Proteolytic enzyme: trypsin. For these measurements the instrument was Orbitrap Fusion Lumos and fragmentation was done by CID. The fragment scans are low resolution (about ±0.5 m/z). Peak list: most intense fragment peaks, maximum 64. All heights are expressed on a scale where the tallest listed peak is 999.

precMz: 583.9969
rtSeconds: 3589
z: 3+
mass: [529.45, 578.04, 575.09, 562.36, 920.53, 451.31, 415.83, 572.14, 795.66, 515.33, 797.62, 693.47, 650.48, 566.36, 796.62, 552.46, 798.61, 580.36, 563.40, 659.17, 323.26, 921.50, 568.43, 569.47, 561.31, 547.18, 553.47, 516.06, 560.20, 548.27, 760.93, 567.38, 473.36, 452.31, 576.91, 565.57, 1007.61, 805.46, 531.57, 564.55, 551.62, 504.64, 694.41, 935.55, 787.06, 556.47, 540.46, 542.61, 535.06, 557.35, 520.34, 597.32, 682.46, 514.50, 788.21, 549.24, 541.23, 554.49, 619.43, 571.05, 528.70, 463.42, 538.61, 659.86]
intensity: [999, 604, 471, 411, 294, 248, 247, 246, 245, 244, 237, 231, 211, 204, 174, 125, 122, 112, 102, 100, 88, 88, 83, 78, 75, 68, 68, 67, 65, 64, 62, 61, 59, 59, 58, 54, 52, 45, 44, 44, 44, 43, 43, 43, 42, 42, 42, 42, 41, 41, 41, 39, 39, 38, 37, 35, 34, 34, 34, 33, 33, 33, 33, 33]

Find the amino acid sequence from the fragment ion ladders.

Precursor m/z 583.9969 at 3+ works out to 1748.969 Da neutral mass.

Reading from the C-terminal end, the y series starts at water plus a proton (19.018):
y1 451.31: +432.29 = K(+304.21)
y2 580.36: +129.05 = E
y3 693.47: +113.11 = L/I
Gap from the last y ion to MH+: 1056.51 = an open gap

Take a proton (1.007) as the start and read the b series from the N-terminus:
b2 463.42: +462.41 = a gap consistent with A + S, or G + T, after taking off the terminal +304.21
b3 562.36: +98.94 = V
b4 619.43: +57.07 = G
b5 805.46: +186.03 = W
b6 920.53: +115.07 = D

From b 920.53, y 693.47 and the neutral mass: 136.98 = H

These steps get as far as [462.41 Da]VGWDHLEK[TMTpro], leaving the gaps open. Any L could be I.

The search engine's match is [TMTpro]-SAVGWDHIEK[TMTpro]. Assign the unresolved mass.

462.41 Da is [TMTpro]-SA, whose residues add up to 462.276.
The whole peptide comes to 1748.971 Da, against 1748.969 measured.

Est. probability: 0.99
Marked peaks:
- b7^2+, 529.45
- prec-H2O^3+, 578.04
- b3, 562.36
- b6, 920.53
- y1, 451.31
- y4^2+, 415.83
- y3, 693.47
- b9^2+, 650.48
- y6^2+, 566.36
- y2, 580.36
- b3 13C, 563.40
- b6 13C, 921.50
- y5^2+, 473.36
- y1 13C, 452.31
- b5, 805.46
- y3 13C, 694.41
- b4, 619.43
- b2, 463.42